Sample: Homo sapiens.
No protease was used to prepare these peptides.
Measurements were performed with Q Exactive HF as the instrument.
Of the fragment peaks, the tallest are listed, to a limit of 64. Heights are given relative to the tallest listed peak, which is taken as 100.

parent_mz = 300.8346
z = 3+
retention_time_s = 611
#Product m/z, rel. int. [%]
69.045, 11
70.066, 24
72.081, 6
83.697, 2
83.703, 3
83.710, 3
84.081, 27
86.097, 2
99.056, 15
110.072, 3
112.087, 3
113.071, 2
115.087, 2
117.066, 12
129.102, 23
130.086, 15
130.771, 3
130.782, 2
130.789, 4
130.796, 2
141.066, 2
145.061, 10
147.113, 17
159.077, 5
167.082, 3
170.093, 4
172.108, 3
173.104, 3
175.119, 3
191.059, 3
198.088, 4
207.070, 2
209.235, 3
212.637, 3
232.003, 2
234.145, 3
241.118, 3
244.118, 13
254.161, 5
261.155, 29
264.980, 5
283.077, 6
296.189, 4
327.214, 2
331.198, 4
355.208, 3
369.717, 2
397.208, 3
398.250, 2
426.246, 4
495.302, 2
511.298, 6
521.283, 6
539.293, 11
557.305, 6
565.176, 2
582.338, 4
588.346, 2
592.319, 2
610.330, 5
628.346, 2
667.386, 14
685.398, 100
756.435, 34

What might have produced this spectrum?
GSAPRTPSK
Confidence: 99%

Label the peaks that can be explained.
147.113 is y1+ | 234.145 is y2+ | 331.198 is y3+ | 588.346 is y5+ | 685.398 is y6+ | 756.435 is y7+ | 145.061 is b2+ | 129.102 is y1-H2O+ | 130.086 is y1-NH3+ | 667.386 is y6-H2O+ | 369.717 is y7-H2O++ | 198.088 is b3-H2O+ | 117.066 is a2+ | 141.066 is int. SA-H2O | 159.077 is int. SA | 254.161 is int. PR | 355.208 is int. PRT | 426.246 is int. APRT | 539.293 is int. PRTPS | 70.066 is immonium P | 84.081 is immonium K-NH3 | 112.087 is immonium R-NH3

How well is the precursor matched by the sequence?
We calculate m/z 300.8348, so the error is -0.6 ppm.

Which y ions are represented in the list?
y1, y2, y3, y5, y6 and y7.

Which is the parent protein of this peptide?
Protein regulator of cytokinesis 1 (PRC1, O43663), residues 465 to 473.

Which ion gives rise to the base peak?
Identity of m/z 685.398: y6+ - the last 6 residues (PRTPSK), charge 1+.